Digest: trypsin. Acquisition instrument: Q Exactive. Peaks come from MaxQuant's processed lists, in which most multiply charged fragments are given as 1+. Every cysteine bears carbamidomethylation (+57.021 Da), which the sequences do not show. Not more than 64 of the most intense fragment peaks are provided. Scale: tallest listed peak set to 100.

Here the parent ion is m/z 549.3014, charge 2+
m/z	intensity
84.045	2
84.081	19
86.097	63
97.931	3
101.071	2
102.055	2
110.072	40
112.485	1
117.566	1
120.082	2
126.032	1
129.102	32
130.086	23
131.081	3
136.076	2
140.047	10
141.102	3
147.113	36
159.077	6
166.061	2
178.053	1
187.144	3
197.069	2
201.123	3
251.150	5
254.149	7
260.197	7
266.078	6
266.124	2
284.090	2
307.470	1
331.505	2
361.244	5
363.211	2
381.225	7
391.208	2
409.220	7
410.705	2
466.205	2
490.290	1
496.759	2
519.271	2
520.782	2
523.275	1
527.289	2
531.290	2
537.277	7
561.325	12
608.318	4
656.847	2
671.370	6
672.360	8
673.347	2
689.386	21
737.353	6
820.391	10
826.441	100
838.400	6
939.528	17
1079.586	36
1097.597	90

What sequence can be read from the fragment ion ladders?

Precursor neutral mass is 1096.588 Da (m/z 549.3014, charge state 2+).

Starting from water plus a proton (19.018), the y series reads from the C-terminus:
y1 147.113: +128.095 = K
y2 260.197: +113.084 = L/I
y3 361.244: +101.047 = T
y4 490.290: +129.046 = E
y5 561.325: +71.035 = A
y6 689.386: +128.061 = Q
y7 826.441: +137.055 = H
y8 939.528: +113.087 = L/I
Spacing between the final y ion and MH+: 158.07 = a mass that would fit A + S, or G + T

b series from the N-terminal end, starting value H+ (1.007):
b2 159.077: +158.070 = a mass that would fit A + S, or G + T
b4 409.220: +250.143 = a mass that would fit H + L/I
b5 537.277: +128.057 = Q
b6 608.318: +71.041 = A
b7 737.353: +129.035 = E
b8 838.400: +101.047 = T
Spacing between the final b ion and MH+ minus water: 241.18 = a mass that would fit K + L/I

These steps get as far as [gap 158.070]LHQAETLK, leaving the gaps open. Each L may be isoleucine.

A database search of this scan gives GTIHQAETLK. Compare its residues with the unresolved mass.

The gap of 158.070 is GT, calculated 158.069.
Whole peptide: calculated 1096.588 Da, measured 1096.588.

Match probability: 0.99
Peaks accounted for:
- 84.045: imm E-H2O
- 84.081: imm K-NH3
- 86.097: imm L/I
- 101.071: imm Q
- 102.055: imm E
- 110.072: imm H
- 129.102: y1-H2O
- 130.086: y1-NH3
- 131.081: a2
- 147.113: y1
- 159.077: b2
- 251.150: internal IH
- 254.149: b3-H2O
- 260.197: y2
- 266.124: internal HQ
- 361.244: y3
- 381.225: a4
- 391.208: b4-H2O
- 409.220: b4
- 410.705: b8-H2O 2+
- 466.205: internal HQAE
- 490.290: y4
- 519.271: b5-H2O
- 537.277: b5
- 561.325: y5
- 608.318: b6
- 671.370: y6-H2O
- 672.360: y6-NH3
- 689.386: y6
- 737.353: b7
- 820.391: b8-H2O
- 826.441: y7
- 838.400: b8
- 939.528: y8
- 1097.597: prec